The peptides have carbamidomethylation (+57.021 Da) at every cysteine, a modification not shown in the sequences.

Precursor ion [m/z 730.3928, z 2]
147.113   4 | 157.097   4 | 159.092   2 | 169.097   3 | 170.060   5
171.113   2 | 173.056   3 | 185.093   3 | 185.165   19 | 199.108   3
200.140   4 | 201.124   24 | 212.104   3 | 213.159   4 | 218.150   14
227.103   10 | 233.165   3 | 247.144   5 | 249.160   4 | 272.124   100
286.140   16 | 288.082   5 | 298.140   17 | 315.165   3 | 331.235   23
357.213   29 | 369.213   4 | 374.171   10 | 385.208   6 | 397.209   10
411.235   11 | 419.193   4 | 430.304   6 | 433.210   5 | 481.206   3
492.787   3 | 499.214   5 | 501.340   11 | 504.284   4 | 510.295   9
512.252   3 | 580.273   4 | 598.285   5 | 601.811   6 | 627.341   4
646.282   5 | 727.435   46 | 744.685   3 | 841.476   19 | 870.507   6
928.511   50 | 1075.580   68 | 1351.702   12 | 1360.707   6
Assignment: VGDIFSNPEAVLAK
Assignment confidence: confident
Chemical formula: C66H106N16O21
Monoisotopic mass: 1458.7718 Da
Error: -0.5 ppm
Backbone bonds with an ion: 12 of 13
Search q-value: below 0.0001
Source protein: Exocyst complex component 5 (Exoc5, Q3TPX4)
Position in protein: 261-274
Taxon: Mus musculus
Neutral mass: 1458.771 Da
Assignments:
ion	m/z
y1	147.113
b2	157.097
int AV	171.113
int GD	173.056
int VL-28	185.165
int PE-28	199.108
y2-18	200.140
y2-17	201.124
int NP	212.104
int VL	213.159
y2	218.150
int PE	227.103
b3	272.124
int GDI	286.140
int PEA	298.140
y3	331.235
a4	357.213
b4	385.208
int PEAV	397.209
y4	430.304
int GDIF	433.210
y5	501.340
int PEAVL	510.295
y7	727.435
y8	841.476
y9	928.511
y10	1075.580
y13	1360.707

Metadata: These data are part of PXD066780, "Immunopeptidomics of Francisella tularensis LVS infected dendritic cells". The spectra come from peptides that were not subjected to protease digestion. Source instrument: Q Exactive.